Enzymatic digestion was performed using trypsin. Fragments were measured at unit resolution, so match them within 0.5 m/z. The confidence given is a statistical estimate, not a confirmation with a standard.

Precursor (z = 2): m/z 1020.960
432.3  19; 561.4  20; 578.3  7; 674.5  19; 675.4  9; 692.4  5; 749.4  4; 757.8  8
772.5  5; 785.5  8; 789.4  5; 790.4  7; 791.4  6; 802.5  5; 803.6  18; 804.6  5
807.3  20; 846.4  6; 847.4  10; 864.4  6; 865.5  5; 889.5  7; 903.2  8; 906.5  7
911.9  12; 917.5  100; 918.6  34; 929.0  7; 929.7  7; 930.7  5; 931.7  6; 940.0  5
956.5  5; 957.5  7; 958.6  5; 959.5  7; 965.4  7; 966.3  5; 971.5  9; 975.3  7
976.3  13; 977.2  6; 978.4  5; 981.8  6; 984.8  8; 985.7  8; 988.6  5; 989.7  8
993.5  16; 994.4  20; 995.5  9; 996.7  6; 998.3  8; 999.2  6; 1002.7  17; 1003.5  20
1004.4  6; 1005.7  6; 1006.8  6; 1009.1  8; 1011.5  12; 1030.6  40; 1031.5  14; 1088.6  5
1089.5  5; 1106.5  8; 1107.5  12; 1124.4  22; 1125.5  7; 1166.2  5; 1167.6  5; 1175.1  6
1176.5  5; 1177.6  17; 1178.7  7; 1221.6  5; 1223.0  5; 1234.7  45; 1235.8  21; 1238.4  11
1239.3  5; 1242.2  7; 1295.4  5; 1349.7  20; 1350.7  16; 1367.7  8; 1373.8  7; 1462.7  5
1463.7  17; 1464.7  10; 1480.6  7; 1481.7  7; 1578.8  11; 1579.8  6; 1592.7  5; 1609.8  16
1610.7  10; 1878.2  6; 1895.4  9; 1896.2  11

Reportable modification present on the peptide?
Modifications to report: none.

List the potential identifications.
1. AFDEDNDGFINELEWVK - very high

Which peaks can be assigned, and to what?
432.3 y3 | 561.4 y4 | 578.3 b5 | 674.5 y5 | 675.4 y5 isotope | 692.4 b6 | 785.5 y6-H2O | 789.4 b7-H2O | 803.6 y6 | 804.6 y6 isotope | 807.3 b7 | 846.4 b8-H2O | 847.4 b8-NH3 | 864.4 b8 | 911.9 y15²⁺ | 917.5 y7 | 918.6 y7 isotope | 993.5 b9-H2O | 994.4 b9-NH3 | 995.5 b9-NH3 isotope | 1011.5 b9 | 1030.6 y8 | 1031.5 y8 isotope | 1106.5 b10-H2O | 1107.5 b10-NH3 | 1124.4 b10 | 1125.5 b10 isotope | 1177.6 y9 | 1178.7 y9 isotope | 1221.6 b11-NH3 | 1234.7 y10 | 1235.8 y10 isotope | 1238.4 b11 | 1239.3 b11 isotope | 1349.7 y11 | 1350.7 y11 isotope | 1367.7 b12 | 1462.7 b13-H2O | 1463.7 y12 | 1464.7 y12 isotope | 1480.6 b13 | 1481.7 b13 isotope | 1578.8 y13 | 1579.8 y13 isotope | 1592.7 b14-NH3 | 1609.8 b14 | 1610.7 b14 isotope

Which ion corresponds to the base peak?
The annotation at m/z 917.5 is y7, which stands for the last 7 residues (NELEWVK), charge 1+.

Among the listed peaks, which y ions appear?
y3, y4, y5, y6, y7, y8, y9, y10, y11, y12, y13 and y15.

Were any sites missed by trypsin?
No missed cleavages.

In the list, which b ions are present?
b5, b6, b7, b8, b9, b10, b11, b12, b13 and b14.